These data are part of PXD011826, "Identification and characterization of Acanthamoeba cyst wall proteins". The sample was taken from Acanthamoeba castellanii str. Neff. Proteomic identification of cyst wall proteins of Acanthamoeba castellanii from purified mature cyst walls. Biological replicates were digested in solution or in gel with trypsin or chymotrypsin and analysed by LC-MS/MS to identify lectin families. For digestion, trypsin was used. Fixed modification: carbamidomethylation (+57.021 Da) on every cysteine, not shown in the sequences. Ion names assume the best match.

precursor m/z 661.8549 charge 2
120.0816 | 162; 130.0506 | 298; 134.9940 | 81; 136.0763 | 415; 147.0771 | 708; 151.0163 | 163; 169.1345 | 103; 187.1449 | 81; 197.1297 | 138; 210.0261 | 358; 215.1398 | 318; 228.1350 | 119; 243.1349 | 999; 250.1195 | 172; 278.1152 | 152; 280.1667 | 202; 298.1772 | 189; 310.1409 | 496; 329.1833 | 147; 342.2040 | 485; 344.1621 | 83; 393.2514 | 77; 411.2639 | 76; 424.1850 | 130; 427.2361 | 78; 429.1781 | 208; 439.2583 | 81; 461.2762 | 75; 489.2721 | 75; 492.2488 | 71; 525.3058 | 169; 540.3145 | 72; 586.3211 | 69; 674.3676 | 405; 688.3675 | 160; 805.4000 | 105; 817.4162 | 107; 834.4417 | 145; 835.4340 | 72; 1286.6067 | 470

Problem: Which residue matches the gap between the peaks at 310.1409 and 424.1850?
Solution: Spacing 114.0441 -> asparagine (N), residue mass 114.0429.

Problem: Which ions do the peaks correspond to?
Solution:
- 147.0771: y1 +Q
- 310.1409: y2 +Y
- 424.1850: y3 +N
- 834.4417: y7
- 243.1349: b2 +LE
- 342.2040: b3 +V
- 489.2721: b4 +F
- 586.3211: b5 +P
- 130.0506: y1-NH3
- 817.4162: y7-NH3
- 215.1398: a2
- 461.2762: a4
- 169.1345: PV-CO internal
- 197.1297: PV internal
- 228.1350: IN internal
- 250.1195: NY-CO internal
- 278.1152: NY internal
- 280.1667: PVT-H2O internal
- 298.1772: PVT internal
- 329.1833: TIN internal
- 411.2639: PVTI internal
- 492.2488: TINY internal
- 525.3058: PVTIN internal
- 688.3675: PVTINY internal
- 120.0816: imm(F)
- 136.0763: imm(Y)

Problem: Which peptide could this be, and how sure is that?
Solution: LEVFPVTINYQ
Confidence: firm

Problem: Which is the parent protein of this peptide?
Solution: Uncharacterized protein (ACA1_145900, L8GDY5), residues 1005 to 1015.

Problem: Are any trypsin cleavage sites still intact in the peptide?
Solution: None.